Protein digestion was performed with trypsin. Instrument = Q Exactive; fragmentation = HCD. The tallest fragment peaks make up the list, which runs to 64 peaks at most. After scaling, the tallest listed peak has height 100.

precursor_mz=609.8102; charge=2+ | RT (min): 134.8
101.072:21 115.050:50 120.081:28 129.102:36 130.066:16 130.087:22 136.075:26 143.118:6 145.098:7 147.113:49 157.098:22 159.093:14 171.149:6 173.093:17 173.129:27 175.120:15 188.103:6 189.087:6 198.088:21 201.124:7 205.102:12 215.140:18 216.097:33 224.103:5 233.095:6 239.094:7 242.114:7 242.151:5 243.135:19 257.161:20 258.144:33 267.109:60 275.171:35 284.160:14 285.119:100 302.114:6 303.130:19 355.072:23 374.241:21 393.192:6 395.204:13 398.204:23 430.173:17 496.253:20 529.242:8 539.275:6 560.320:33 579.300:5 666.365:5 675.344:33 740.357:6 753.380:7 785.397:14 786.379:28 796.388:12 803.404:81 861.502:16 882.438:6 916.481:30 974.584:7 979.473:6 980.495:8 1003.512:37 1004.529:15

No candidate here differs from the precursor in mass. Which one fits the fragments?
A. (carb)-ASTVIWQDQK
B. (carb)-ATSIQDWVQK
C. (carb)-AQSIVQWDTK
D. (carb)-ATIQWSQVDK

The answer is B, (carb)-ATSIQDWVQK. b and y ions that find a matching peak: 5 for A, 11 for B, 2 for C and 4 for D.

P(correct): 0.90
Peak identities:
mz,ion
147.11,y1 +K
275.17,y2 +Q
374.24,y3 +V
560.32,y4 +W
675.34,y5 +D
803.40,y6 +Q
916.48,y7 +I
1003.51,y8 +S
115.05,b1 +(carb)-A
216.10,b2 +T
303.13,b3 +S
129.10,y1-H2O
130.09,y1-NH3
257.16,y2-H2O
258.14,y2-NH3
785.40,y6-H2O
786.38,y6-NH3
198.09,b2-H2O
285.12,b3-H2O
398.20,b4-H2O
188.10,a2
173.13,internal-SI-CO
189.09,internal-TS
201.12,internal-SI
242.15,internal-IQ
302.11,internal-DW
430.17,internal-QDW
529.24,internal-QDWV
101.07,imm. Q
159.09,imm. W